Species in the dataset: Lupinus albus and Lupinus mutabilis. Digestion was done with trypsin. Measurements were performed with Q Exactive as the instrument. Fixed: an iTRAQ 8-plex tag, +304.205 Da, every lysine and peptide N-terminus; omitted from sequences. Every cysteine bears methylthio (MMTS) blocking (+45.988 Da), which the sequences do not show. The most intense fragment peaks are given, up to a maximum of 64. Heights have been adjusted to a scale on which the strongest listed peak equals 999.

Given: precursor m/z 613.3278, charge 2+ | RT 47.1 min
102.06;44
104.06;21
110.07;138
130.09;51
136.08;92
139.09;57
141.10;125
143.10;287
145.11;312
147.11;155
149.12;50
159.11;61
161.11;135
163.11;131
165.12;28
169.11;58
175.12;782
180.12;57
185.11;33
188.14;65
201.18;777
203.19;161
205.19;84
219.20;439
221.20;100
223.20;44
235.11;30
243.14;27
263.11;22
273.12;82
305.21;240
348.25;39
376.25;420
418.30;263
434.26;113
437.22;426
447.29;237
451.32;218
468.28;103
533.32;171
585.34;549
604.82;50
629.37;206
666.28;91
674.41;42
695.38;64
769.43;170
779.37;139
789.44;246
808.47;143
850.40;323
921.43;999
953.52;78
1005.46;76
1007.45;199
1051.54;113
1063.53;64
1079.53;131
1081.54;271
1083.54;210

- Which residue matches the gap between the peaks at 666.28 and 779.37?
  The step is 113.09; leucine or isoleucine (L/I) has residue mass 113.08 and matches it.

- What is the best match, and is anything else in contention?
  #1 AALNDFDR (99%)

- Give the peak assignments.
  y1	175.12
y3	437.22
b1	376.25
y7	850.40
b5	789.44
cleaved tag	305.21
b2	447.29
y6	779.37
b7	1051.54
y5	666.28
y2-NH3	273.12
precursor-NH3++	604.82
b4	674.41
a1	348.25

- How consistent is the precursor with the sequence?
  We calculate m/z 613.3276, so the error is +0.4 ppm.